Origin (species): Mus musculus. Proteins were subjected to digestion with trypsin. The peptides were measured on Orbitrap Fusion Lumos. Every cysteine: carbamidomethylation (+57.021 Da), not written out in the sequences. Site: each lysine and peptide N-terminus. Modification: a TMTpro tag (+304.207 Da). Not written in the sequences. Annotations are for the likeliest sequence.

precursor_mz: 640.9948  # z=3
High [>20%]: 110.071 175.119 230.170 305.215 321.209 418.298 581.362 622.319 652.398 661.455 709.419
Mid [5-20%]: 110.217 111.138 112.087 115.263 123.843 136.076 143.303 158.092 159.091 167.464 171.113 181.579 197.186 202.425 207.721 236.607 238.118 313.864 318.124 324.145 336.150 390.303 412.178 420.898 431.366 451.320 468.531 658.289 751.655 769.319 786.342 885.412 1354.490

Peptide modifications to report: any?
No modification to report.

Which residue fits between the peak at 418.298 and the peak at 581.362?
Between the peaks lies a gap of 163.064, matching tyrosine (Y), for which the residue mass is 163.063.

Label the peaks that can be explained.
110.071 [Imm-H], 112.087 [Imm-R-NH3], 136.076 [Imm-Y], 158.092 [y1-NH3], 159.091 [Imm-W], 175.119 [y1], 236.607 [y3²⁺], 305.215 [cleaved tag], 318.124 [y2-NH3], 324.145 [WH internal], 390.303 [a1], 418.298 [b1], 581.362 [b2], 652.398 [b3], 658.289 [y4], 709.419 [b4], 769.319 [y5-NH3], 786.342 [y5], 885.412 [y6]

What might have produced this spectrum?
LYAGPTEVQWHCR - 99%

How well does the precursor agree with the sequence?
The deviation from the calculated m/z of 640.9952 is -0.6 ppm.

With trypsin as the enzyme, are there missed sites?
Zero.